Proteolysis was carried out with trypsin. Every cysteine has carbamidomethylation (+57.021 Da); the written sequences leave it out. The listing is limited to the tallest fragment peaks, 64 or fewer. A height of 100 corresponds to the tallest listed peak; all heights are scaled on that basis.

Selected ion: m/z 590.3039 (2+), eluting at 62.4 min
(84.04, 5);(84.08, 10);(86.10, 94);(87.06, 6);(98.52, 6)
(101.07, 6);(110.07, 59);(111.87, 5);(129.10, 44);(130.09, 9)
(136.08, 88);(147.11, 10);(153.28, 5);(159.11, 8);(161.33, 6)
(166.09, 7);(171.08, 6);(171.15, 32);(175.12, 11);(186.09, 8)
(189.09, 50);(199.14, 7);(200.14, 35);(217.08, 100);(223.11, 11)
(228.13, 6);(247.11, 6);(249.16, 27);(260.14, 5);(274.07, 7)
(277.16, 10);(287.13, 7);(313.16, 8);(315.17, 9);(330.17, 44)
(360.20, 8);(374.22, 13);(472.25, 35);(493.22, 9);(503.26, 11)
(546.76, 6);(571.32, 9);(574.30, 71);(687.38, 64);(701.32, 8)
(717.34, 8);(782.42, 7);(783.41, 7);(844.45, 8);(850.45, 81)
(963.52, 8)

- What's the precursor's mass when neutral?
  In daltons, 1178.593, from (m/z − 1.00728) × 2.

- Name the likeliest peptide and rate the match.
  SEIYIAEAGAR [secure, 99%]

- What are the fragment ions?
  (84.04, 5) imm(E-H2O);(84.08, 10) ?;(86.10, 94) imm(L/I);(87.06, 6) ?;(98.52, 6) ?
(101.07, 6) ?;(110.07, 59) ?;(111.87, 5) ?;(129.10, 44) ?;(130.09, 9) ?
(136.08, 88) imm(Y);(147.11, 10) ?;(153.28, 5) ?;(159.11, 8) ?;(161.33, 6) ?
(166.09, 7) ?;(171.08, 6) ?;(171.15, 32) ?;(175.12, 11) y_1;(186.09, 8) ?
(189.09, 50) a_2;(199.14, 7) ?;(200.14, 35) ?;(217.08, 100) b_2;(223.11, 11) ?
(228.13, 6) ?;(247.11, 6) ?;(249.16, 27) int IY-CO;(260.14, 5) ?;(274.07, 7) ?
(277.16, 10) int IY;(287.13, 7) ?;(313.16, 8) ?;(315.17, 9) ?;(330.17, 44) b_3
(360.20, 8) ?;(374.22, 13) y_4;(472.25, 35) ?;(493.22, 9) b_4;(503.26, 11) y_5
(546.76, 6) ?;(571.32, 9) ?;(574.30, 71) y_6;(687.38, 64) y_7;(701.32, 8) ?
(717.34, 8) ?;(782.42, 7) ?;(783.41, 7) ?;(844.45, 8) ?;(850.45, 81) y_8
(963.52, 8) y_9

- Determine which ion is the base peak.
  The m/z 217.08 peak is b_2, meaning the first 2 residues (SE), charge 1+.

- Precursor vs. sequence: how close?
  The computed m/z is 590.3039; the error is therefore +0.1 ppm.

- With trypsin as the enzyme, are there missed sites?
  Zero missed sites.